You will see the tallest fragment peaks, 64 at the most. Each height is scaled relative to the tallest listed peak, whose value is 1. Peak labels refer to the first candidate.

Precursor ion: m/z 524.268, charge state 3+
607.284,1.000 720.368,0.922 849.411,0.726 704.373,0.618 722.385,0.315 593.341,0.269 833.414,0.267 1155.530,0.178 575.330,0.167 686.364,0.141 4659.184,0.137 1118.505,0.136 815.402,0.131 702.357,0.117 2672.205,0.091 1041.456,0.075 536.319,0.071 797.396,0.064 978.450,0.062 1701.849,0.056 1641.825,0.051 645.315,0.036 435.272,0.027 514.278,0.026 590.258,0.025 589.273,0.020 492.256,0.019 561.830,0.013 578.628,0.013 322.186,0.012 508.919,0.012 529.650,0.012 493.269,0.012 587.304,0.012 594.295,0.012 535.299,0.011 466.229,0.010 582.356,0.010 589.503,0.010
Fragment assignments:
322.186	y2 +FR
435.272	y3 +L
536.319	y4 +T
593.341	y5 +G
722.385	y6 +E
492.256	b4
607.284	b5 +D
720.368	b6 +L
849.411	b7 +E
978.450	b8 +E
575.330	y5-H2O
704.373	y6-H2O
833.414	y7-H2O
589.273	b5-H2O
590.258	b5-NH3
702.357	b6-H2O
1118.505	b10-H2O
Possible peptides:
* RYATDLEEGTLFR 99%
Mods: none
Formula: C69H107N19O23
Theoretical neutral mass: 1569.7787 Da
Bonds covered: 8 of 12
Protein's organism: Clostridioides difficile
Neutral mass: 1569.782 Da

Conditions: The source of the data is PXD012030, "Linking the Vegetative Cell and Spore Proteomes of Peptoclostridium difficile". The sample was sourced from Clostridioides difficile 630. Bead-beating lysis, reduction/alkylation, Lys-C/trypsin digestion, C18 desalting, ZIC-HILIC fractionation into 10 fractions; nanoLC C18 (120 min gradient) on Apex Ultra 7 T FT-ICR, data-dependent MS/MS; 15N metabolic labelling of vegetative cells. Conditions of this sample: strain: 630; method: 15N metabolic labelling; ZIC-HILIC fractionation; nanoLC FT-ICR MS/MS. The sample was digested using trypsin.